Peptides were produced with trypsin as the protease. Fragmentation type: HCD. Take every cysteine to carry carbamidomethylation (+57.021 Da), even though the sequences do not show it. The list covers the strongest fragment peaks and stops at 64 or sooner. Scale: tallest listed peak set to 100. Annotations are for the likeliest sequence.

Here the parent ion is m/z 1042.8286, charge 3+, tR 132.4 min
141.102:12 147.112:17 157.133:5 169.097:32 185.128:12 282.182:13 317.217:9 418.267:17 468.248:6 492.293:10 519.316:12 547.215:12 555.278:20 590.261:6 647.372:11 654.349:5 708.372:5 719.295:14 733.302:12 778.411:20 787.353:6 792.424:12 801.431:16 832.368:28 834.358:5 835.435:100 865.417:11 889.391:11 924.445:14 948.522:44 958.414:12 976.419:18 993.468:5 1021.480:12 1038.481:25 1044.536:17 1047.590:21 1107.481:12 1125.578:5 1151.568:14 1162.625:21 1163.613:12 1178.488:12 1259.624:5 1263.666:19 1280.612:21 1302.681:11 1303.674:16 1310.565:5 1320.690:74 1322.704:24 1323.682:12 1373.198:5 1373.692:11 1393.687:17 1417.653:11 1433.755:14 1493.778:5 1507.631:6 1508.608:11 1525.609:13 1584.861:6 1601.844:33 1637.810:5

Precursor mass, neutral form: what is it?
The expression (m/z − 1.00728) × 3 evaluates to 3125.464 Da.

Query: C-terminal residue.
Lysine, K.

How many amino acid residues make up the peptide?
30 amino acid residues.

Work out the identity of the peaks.
147.112 y1; 317.217 y3; 418.267 y4; 519.316 y5; 647.372 y6; 778.411 y7; 835.435 y8; 948.522 y9; 1047.590 y10; 1162.625 y11; 1263.666 y12; 1320.690 y13; 1433.755 y14; 1601.844 y16; 801.431 y16(2+); 547.215 b5; 733.302 b6; 832.368 b7; 889.391 b8; 976.419 b9; 1107.481 b10; 1178.488 b11; 1525.609 b14; 1302.681 y13-H2O; 1303.674 y13-NH3; 708.372 y14-H2O(2+); 1584.861 y16-NH3; 792.424 y16-H2O(2+); 958.414 b9-H2O; 1507.631 b14-H2O; 141.102 internal-PA-CO; 157.133 internal-AI-CO; 169.097 internal-PA; 185.128 internal-AI; 282.182 internal-PAI; 555.278 internal-PAIGTD

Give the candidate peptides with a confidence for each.
LCSGEWVGSMAMSEPAIGTDVLGMQTTAVK 0.99

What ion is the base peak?
That peak, m/z 835.435, is y8: the last 8 residues (GMQTTAVK), charge 1+.